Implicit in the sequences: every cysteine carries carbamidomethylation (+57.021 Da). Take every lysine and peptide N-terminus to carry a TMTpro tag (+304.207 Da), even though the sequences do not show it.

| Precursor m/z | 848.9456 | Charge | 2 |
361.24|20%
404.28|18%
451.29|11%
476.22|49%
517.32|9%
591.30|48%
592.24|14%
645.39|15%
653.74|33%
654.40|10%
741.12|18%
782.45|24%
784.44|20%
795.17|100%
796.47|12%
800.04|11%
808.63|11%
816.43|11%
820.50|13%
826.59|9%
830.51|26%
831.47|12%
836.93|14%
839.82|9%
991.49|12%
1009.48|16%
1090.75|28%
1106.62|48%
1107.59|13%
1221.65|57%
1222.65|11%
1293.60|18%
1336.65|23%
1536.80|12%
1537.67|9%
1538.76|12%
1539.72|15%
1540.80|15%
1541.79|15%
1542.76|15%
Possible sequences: {"VLQQFADN[Deamidated]DVSR": 0.99}
Elemental formula: C67[13C]7H118N18[15N]2O25; Mass error: +0.8 ppm; Matched intensity: 44%; Bonds covered: 7 of 11; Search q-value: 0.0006; From protein: Peroxisomal multifunctional enzyme type 2 (HSD17B4, P51659)
Peaks accounted for:
* 361.24 = y_3
* 404.28 = b_1
* 476.22 = y_4
* 517.32 = b_2
* 591.30 = y_5
* 592.24 = y_5 isotope
* 645.39 = b_3
* 839.82 = p-H2O(2+)
* 991.49 = b_6
* 1106.62 = b_7
* 1107.59 = b_7 isotope
* 1221.65 = b_8
* 1222.65 = b_8 isotope
* 1293.60 = y_11
* 1336.65 = b_9

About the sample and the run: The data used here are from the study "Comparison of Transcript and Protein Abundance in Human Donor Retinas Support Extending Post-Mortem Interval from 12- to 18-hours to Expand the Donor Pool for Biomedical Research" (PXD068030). Sample species: Homo sapiens. Conditions of this sample: material: retina (macular punch inferior to fovea); mixed in multiplex: post-mortem interval 12 h and 18 h, 7 donors; fraction: high pH fraction 21% acetonitrile. Peptides were produced with trypsin as the protease. Acquired on Orbitrap Eclipse with CID. The fragment scans are low resolution (about ±0.5 m/z).